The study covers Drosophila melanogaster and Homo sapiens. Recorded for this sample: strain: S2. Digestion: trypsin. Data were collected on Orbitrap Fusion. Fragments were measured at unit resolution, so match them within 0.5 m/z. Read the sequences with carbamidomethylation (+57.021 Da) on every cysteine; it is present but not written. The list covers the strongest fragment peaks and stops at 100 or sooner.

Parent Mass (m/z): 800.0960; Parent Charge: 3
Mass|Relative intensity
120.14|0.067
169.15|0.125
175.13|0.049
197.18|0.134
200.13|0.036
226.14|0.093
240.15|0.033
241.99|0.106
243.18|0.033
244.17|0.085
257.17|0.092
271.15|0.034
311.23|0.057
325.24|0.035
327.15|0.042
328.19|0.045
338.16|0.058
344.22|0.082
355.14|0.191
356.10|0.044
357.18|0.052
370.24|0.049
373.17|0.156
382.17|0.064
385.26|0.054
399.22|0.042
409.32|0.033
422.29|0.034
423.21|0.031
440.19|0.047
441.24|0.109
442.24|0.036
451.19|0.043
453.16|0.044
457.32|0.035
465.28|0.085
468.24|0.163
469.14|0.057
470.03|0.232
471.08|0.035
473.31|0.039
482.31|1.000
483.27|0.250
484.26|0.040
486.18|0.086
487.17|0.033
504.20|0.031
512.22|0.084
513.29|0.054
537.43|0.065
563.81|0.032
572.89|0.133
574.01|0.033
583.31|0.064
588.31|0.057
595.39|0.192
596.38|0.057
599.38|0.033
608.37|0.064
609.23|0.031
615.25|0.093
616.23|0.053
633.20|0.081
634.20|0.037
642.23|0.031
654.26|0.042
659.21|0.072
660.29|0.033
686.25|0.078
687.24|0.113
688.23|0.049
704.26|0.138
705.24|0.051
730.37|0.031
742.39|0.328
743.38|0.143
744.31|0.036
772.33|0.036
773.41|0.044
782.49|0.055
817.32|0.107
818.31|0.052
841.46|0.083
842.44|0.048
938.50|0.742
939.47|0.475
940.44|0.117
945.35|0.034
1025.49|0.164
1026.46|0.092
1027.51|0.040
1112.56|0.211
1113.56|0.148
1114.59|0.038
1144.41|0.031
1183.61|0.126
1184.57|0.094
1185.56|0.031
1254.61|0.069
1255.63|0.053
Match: ENELFAIQQAAASSPVFLPPLR 99%
Chemical formula: C110H172N28O32
Error: -1.3 ppm
Matched intensity: 66%
Bond coverage: 18 of 21
From protein: LD41464p (Dmel\CG17002, Q7JQT8)
Residues: 112-133
Taxon: Drosophila melanogaster
Stretches of unproven order: E1-N2, Q9-A10, P20-L21
Peak assignments:
mz,ion
120.14,F immonium
175.13,y1
244.17,b2
271.15,y2-NH3
355.14,b3-H2O
373.17,b3
385.26,y3
465.28,y4-NH3
468.24,b4-H2O
482.31,y4
483.27,y4 isotope
486.18,b4
487.17,b4 isotope
572.89,b10++
595.39,y5
596.38,y5 isotope
608.37,b11++
615.25,b5-H2O
633.20,b5
634.20,b5 isotope
686.25,b6-H2O
687.24,b13++ or b6-NH3
704.26,b6
705.24,b6 isotope
742.39,y6
743.38,y6 isotope
817.32,b7
818.31,b7 isotope
841.46,y7
842.44,y7 isotope
938.50,y8
939.47,y8 isotope
945.35,b8
1025.49,y9
1026.46,y9 isotope
1112.56,y10
1113.56,y10 isotope
1144.41,b10
1183.61,y11
1184.57,y11 isotope
1254.61,y12
1255.63,y12 isotope